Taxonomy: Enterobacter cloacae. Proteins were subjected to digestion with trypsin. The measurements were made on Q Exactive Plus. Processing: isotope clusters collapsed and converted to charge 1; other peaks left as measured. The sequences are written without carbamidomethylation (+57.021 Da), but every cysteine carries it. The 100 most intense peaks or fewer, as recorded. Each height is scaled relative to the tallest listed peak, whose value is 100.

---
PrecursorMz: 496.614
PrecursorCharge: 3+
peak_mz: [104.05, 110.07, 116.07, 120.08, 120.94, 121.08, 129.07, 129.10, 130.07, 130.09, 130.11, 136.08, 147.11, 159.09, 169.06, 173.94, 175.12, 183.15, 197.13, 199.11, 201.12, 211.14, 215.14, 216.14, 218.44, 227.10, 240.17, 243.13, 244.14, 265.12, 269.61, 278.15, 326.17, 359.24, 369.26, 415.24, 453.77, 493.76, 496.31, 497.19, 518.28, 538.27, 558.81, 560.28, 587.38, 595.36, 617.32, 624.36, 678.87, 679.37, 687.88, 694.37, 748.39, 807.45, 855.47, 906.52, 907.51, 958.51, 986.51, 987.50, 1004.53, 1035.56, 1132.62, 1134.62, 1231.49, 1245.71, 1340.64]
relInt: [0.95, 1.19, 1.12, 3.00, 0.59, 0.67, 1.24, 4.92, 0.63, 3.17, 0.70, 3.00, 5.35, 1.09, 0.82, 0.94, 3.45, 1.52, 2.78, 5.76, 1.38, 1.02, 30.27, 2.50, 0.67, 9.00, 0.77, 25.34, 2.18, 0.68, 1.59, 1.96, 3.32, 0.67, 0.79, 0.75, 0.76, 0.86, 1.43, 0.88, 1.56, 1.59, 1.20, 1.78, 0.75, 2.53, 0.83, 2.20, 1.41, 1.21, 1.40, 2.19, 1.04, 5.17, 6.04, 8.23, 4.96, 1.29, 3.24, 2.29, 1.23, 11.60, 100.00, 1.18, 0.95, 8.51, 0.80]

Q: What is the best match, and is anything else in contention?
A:
  IEIPEVLRPYMK | 99%

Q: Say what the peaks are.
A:
104.05 imm. M
129.10 y1-18
130.09 y1-17
130.11 y1-18 M+1
136.08 imm. Y
147.11 y1
183.15 IP-28 internal
199.11 PE-28 internal
211.14 IP internal
215.14 a2
216.14 a2 M+1
227.10 PE internal
243.13 b2
244.14 b2 M+1
278.15 y2
326.17 PEV internal
369.26 VLR internal
453.77 y7(2+)
518.28 y8(2+)
538.27 y4
595.36 PEVLR internal
678.87 y11-18(2+)
687.88 y11(2+)
694.37 y5
807.45 y6
906.52 y7
1035.56 y8
1132.62 y9
1245.71 y10

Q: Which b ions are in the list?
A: b2.